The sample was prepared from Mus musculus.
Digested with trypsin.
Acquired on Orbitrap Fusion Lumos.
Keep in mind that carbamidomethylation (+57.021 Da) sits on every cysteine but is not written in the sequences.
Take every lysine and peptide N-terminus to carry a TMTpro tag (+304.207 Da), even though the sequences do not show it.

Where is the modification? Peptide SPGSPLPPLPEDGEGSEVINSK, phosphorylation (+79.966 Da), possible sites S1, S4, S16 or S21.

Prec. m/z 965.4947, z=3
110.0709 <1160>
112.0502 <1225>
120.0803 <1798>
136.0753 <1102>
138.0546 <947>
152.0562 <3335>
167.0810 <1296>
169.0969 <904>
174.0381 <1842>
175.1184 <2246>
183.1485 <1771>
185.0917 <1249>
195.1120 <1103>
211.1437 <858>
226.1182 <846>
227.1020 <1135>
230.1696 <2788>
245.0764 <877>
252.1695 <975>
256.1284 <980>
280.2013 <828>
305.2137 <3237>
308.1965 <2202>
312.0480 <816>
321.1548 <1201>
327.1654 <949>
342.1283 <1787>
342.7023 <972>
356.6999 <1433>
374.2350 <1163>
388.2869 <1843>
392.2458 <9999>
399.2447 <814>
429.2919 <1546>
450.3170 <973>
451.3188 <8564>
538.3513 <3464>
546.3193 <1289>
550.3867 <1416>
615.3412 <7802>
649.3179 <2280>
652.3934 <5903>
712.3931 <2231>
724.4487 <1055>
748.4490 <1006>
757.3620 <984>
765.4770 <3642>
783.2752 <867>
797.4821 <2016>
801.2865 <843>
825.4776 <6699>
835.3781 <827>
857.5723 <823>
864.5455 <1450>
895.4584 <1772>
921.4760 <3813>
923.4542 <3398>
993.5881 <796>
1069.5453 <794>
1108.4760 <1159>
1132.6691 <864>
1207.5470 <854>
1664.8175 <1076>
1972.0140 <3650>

The fragment evidence, b1 at 392.2458 and b3 at 546.3193, agrees with S4 but not with S1. The evidence from b6 at 923.4542, y13 at 1664.8175 and y16 at 1972.0140 fits S4 and not S16. With the modification on S4 there is a fit to y3 at 652.3934, y4 at 765.4770 and y16 at 1972.0140; with it on S21 there is not. With the modification at S4, the peptide reads SPGS[+79.9663]PLPPLPEDGEGSEVINSK.

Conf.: 0.99
Ions assigned:
ion	m/z
int PL-CO	183.1485
int PP	195.1120
int PL	211.1437
int PE	227.1020
int ED	245.0764
tag ion	305.2137
int PLP	308.1965
int PED	342.1283
y4-H2O(2+)	374.2350
b1	392.2458
y1	451.3188
y2	538.3513
b3	546.3193
b4-H3PO4	615.3412
int PPLPED	649.3179
y3	652.3934
b5-H3PO4	712.3931
y4-NH3	748.4490
y4	765.4770
b6-H3PO4	825.4776
y5	864.5455
a6	895.4584
b6	923.4542
y6	993.5881
b9-H3PO4	1132.6691
y13	1664.8175
y16	1972.0140